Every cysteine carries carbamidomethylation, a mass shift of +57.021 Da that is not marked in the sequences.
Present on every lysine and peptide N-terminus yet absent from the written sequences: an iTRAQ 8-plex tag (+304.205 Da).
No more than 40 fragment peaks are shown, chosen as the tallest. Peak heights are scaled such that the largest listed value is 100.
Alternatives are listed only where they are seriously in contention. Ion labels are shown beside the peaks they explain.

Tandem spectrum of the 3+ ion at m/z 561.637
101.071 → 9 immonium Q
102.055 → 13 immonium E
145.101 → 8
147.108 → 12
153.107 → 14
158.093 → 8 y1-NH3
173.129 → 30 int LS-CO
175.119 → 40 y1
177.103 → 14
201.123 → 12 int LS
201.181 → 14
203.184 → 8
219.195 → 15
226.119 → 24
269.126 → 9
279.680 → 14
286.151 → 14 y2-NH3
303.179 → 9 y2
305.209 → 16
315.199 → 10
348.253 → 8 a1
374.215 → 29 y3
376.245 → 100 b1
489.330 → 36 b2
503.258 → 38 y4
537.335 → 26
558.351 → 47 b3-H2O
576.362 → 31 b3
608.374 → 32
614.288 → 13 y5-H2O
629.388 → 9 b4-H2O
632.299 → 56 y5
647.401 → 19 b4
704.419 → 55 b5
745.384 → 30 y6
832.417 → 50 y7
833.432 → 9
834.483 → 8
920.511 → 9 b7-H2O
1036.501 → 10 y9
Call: ALSAGFSLEEAQR
Match confidence: 99%
PTMs: only the fixed ones; Formula: C66[13C]7H119N20[15N]O24; Explained intensity: 74%; Backbone bonds with an ion: 12 of 12; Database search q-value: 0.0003; Order taken from the database: none

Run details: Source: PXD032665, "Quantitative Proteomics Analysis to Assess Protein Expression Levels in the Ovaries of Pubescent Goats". The sample derives from Capra hircus. The sample was digested using trypsin. The mass spectrometer was Q Exactive HF.